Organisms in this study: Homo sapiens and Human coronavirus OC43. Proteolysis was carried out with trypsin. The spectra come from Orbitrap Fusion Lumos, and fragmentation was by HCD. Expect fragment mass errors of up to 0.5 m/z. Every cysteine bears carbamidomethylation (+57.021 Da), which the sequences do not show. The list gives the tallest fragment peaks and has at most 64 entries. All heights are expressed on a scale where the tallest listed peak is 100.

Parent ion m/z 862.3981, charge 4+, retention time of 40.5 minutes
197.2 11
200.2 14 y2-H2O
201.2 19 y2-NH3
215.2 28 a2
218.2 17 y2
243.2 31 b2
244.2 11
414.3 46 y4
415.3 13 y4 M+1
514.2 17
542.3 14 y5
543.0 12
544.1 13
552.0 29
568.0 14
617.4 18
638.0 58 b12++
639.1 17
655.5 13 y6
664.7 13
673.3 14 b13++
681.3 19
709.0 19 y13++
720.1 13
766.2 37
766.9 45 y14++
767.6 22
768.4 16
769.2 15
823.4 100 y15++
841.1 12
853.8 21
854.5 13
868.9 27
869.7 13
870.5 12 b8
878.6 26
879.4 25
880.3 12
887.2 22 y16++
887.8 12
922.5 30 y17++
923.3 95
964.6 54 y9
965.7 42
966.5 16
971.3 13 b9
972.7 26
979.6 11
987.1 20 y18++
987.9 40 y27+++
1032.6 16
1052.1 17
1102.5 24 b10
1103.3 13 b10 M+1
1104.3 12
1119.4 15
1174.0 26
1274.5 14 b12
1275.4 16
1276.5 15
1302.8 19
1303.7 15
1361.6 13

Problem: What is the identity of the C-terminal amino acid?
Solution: Lysine (K)

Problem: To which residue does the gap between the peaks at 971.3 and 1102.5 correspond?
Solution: The separation is 131.2, consistent with methionine (M) at residue mass 131.0.

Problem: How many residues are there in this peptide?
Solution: 32 residues long.

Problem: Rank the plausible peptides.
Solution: LEGADHSCTMGDAEEAQIDDEAHPVLLQPVAK (prob. 0.99)

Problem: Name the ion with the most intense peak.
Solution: You are looking at y15++ at m/z 823.4, which corresponds to the last 15 residues (IDDEAHPVLLQPVAK), charge 2+.